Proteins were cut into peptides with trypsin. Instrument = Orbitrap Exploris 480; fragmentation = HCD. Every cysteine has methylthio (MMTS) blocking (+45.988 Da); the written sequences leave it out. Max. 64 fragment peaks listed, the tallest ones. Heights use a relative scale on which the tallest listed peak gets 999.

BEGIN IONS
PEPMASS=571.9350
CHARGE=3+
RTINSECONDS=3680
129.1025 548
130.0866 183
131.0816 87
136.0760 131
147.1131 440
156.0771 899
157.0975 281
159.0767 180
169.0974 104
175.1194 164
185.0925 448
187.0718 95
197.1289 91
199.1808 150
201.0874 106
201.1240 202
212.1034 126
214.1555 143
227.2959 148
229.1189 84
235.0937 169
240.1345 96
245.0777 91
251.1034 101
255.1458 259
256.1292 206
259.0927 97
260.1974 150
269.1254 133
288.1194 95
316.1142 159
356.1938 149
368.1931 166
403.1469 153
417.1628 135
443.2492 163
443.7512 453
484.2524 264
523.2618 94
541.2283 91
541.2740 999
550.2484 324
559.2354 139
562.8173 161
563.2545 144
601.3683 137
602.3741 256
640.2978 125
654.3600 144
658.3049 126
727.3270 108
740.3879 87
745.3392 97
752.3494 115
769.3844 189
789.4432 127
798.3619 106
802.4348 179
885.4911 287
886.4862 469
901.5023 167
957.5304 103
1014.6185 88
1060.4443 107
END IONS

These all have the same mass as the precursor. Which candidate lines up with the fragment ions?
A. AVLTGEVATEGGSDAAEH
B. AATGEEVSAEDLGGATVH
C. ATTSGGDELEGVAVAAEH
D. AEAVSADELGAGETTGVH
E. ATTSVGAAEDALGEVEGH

Candidate B, AATGEEVSAEDLGGATVH. Matched b and y fragment ions: 1 for A, 11 for B, 1 for C, 3 for D and 1 for E.

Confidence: 0.99
Fragment matches: 156.0771: y1 | 255.1458: y2 | 288.1194: int TGE | 316.1142: int GEE | 356.1938: y3 | 403.1469: int SAED | 417.1628: int TGEE | 484.2524: y5 | 523.2618: y6-18 | 541.2283: b6-18 | 541.2740: y6 | 559.2354: b6 | 640.2978: b7-18 | 654.3600: y7 | 658.3049: b7 | 727.3270: b8-18 | 745.3392: b8 | 769.3844: y8 | 798.3619: b9-18 | 1060.4443: b11